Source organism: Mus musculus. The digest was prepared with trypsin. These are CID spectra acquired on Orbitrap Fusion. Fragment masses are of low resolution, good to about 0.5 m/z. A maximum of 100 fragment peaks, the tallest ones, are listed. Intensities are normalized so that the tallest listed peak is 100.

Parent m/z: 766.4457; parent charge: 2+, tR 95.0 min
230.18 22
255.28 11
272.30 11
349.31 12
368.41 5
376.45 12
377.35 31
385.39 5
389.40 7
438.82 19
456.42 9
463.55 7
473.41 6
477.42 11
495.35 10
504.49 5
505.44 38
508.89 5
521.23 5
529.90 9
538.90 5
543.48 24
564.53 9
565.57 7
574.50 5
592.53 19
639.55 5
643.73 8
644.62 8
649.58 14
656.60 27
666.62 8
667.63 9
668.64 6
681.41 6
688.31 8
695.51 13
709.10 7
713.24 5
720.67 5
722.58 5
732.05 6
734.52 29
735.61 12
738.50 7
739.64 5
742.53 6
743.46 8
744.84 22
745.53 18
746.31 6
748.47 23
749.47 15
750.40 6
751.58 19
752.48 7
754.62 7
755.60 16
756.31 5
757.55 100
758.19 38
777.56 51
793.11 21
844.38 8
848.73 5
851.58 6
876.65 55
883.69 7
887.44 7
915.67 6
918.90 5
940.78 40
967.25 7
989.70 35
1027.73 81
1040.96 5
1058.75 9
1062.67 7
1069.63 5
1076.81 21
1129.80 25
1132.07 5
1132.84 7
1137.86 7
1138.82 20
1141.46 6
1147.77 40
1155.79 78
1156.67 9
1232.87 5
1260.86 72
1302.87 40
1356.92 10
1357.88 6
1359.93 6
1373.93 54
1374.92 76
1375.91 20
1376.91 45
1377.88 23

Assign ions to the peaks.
{"y2 +PR": 272.30, "y3 +L": 385.39, "y4 +A": 456.42, "y5 +S": 543.48, "y6 +L": 656.60, "y7 +V": 755.60, "y8 +Q": 883.69, "y9 +G": 940.78, "y10 +S": 1027.73, "y11 +Q": 1155.79, "b1 +[TMT6plex]-F": 377.35, "b2 +Q": 505.44, "b3 +S": 592.53, "b4 +G": 649.58, "b5 +Q": 777.56, "b6 +V": 876.65, "b7 +L": 989.70, "b8 +S": 1076.81, "b9 +A": 1147.77, "b10 +L": 1260.86, "b11 +P": 1357.88, "y2-NH3": 255.28, "y3-NH3": 368.41, "y6-NH3": 639.55, "y7-NH3": 738.50, "y11-H2O": 1137.86, "y11-NH3": 1138.82, "b3-H2O": 574.50, "b8-H2O": 1058.75, "b9-H2O": 1129.80, "a1": 349.31, "a2": 477.42, "a3": 564.53, "a10": 1232.87, "parent-H2O^2": 757.55, "y11 iso1": 1156.67}

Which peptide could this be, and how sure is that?
[TMT6plex]-FQSGQVLSALPR
Estimated confidence: 0.99

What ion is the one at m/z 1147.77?
The peak at m/z 1147.77 is the ion b9, which here means the first 9 residues (FQSGQVLSA), charge 1+.